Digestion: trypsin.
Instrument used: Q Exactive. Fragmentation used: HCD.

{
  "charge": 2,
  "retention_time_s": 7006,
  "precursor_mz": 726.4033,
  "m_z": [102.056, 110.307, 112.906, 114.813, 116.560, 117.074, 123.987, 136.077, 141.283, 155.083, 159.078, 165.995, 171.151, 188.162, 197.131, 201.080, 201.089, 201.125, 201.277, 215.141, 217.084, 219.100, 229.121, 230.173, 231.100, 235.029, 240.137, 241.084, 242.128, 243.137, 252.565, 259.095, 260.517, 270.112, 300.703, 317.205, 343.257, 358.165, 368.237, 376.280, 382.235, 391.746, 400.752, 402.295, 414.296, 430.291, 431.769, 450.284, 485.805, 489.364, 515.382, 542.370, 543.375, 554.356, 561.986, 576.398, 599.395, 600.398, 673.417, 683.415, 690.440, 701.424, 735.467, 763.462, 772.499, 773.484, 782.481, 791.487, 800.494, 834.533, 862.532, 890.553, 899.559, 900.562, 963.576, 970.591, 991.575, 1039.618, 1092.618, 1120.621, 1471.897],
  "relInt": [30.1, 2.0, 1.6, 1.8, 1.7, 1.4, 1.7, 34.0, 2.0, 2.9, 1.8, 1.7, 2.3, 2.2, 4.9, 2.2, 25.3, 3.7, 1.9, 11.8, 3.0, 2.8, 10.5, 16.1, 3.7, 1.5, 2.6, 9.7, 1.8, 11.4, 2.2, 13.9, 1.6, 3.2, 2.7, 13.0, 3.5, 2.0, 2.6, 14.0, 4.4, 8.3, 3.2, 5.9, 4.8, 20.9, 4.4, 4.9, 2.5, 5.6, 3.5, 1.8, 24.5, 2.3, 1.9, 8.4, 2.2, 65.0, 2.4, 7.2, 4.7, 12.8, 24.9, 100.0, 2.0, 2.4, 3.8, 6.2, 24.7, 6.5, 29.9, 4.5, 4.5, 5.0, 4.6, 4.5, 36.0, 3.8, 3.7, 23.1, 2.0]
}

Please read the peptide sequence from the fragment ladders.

The uncharged mass of the precursor at m/z 726.4033 (2+) is 1450.792 Da.

b series, read from the N-terminus, starting from a proton (1.007):
b1 317.205: +316.198 = S with the terminal +229.16
b2 430.291: +113.086 = L/I
b3 543.375: +113.084 = L/I
b4 600.398: +57.023 = G
b5 763.462: +163.064 = Y
b6 862.532: +99.070 = V
b7 991.575: +129.043 = E
b8 1120.621: +129.046 = E
Taking water and the last b ion from MH+ leaves 313.17 = an unread stretch

Together the steps give [TMT6plex]-SLLGYVEE[gap 313.17], with each open stretch written as its mass. L = Leu or Ile.

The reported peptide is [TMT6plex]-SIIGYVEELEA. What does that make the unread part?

LEA accounts for the 313.17 gap (calc. 313.164).
Its calculated mass is 1450.776 Da, and the precursor gives 1450.792.

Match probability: 0.99
Marked peaks: [(763.462, "b5"), (600.398, "b4"), (991.575, "b7"), (136.077, "immonium Y"), (102.056, "immonium E"), (862.532, "b6"), (201.089, "y2-H2O"), (735.467, "a5"), (543.375, "b3"), (1120.621, "b8"), (430.291, "b2"), (230.173, "tag ion"), (259.095, "internal EE"), (317.205, "b1"), (215.141, "internal EL-CO"), (243.137, "internal EL"), (229.121, "internal VE"), (241.084, "internal EE-H2O"), (834.533, "a6"), (402.295, "a2"), (963.576, "a7"), (201.125, "internal VE-CO"), (231.100, "internal EE-CO"), (1092.618, "a8"), (515.382, "a3"), (219.100, "y2"), (358.165, "internal VEE")]
Apparently also in the isolation window: [TMT6plex]-LAWTVVASEVVTNSLK[TMT6plex], charge 3, m/z 725.77; its peaks: y1 376.280, b2 414.296, y2 489.364, y3 576.398, y4 690.440, b4 701.424, y5 791.487, b5 800.494, b6 899.559